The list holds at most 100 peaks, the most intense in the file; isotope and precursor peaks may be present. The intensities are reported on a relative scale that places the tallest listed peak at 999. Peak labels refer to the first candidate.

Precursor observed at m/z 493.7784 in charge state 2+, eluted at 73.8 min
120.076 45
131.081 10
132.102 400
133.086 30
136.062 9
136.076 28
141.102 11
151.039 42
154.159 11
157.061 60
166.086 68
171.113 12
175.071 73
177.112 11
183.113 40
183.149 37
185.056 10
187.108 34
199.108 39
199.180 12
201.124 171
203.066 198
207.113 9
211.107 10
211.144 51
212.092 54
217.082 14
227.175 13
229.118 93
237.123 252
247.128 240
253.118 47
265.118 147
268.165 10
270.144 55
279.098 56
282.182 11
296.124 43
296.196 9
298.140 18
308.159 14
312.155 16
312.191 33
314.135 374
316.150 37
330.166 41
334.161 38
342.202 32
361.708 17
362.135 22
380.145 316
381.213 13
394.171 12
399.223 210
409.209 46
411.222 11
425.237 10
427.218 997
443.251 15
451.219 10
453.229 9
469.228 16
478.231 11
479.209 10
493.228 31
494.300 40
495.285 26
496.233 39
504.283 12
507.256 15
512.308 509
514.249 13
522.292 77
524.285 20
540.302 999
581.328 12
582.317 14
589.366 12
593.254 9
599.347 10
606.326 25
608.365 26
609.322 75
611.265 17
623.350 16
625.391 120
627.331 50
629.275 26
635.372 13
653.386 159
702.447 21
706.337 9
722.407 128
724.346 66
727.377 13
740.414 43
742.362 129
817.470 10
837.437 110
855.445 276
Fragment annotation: 132.102 [y1 +L], 247.128 [y2 +D], 334.161 [y3 +S], 211.144 [b2 +IP], 312.191 [b3 +T], 427.218 [b4 +D], 540.302 [b5 +I], 653.386 [b6 +I], 740.414 [b7 +S], 855.445 [b8 +D], 229.118 [y2-H2O], 316.150 [y3-H2O], 409.209 [b4-H2O], 522.292 [b5-H2O], 635.372 [b6-H2O], 722.407 [b7-H2O], 837.437 [b8-H2O], 183.149 [a2], 399.223 [a4], 512.308 [a5], 625.391 [a6], 171.113 [int PT-CO], 175.071 [int SD-CO], 183.113 [int IS-H2O], 185.056 [int SD-H2O], 199.108 [int PT], 199.180 [int II-CO], 201.124 [int IS], 203.066 [int SD], 217.082 [int TD], 227.175 [int II], 296.124 [int PTD-H2O], 312.155 [int TDI-H2O], 314.135 [int PTD], 330.166 [int TDI], 342.202 [int DII], 443.251 [int TDII], 627.331 [int PTDIIS]
Matches:
1) IPTDIISDL (0.98)
Modified residues: none | Chemical formula: C44H75N9O16 | Theoretical neutral mass: 985.5332 Da | Matched intensity: 72% | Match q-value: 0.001 | Protein's organism: Homo sapiens | Neutral mass: 985.542 Da | Order not fixed by the main ion series: I1-P2

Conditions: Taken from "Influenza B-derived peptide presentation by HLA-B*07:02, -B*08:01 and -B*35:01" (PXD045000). Species: Homo sapiens. Conditions of this sample: strain: C1R.B*35:01; material: B-lymphoblastoid cells; genotype: transfected with HLA-B*35:01; treatment: uninfected; extract: HLA class I peptides immunopurified with W6/32 antibody; fraction: pool 1. Enzyme: none (no digestion step). Which instrument? Q Exactive.